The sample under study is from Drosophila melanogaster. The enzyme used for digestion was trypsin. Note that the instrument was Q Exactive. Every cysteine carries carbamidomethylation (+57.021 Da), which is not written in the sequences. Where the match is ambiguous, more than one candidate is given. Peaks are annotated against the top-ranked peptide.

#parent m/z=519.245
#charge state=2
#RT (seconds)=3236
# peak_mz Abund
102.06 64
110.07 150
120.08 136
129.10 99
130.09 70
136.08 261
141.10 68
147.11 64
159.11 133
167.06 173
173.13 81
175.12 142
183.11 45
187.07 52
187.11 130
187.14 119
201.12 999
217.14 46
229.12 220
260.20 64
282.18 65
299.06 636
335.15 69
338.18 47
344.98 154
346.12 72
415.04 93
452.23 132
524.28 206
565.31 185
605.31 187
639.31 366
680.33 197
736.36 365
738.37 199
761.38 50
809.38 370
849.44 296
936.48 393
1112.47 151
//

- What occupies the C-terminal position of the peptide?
  Residue: arginine (R).

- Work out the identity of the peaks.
  175.12	y1 +R
452.23	y3 +YN
565.31	y4 +I
680.33	y5 +D
809.38	y6 +E
229.12	b2 +DI
201.12	a2
102.06	Imm-E
136.08	Imm-Y

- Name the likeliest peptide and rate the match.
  {"DIEDIYNR": "probable"}
Likely interfering peptide: VSLMSEELK, charge 2, m/z 518.27; its peaks: y1 147.11, b2 187.11, y2 260.20, y5 605.31, y6 736.36, y7 849.44, y8 936.48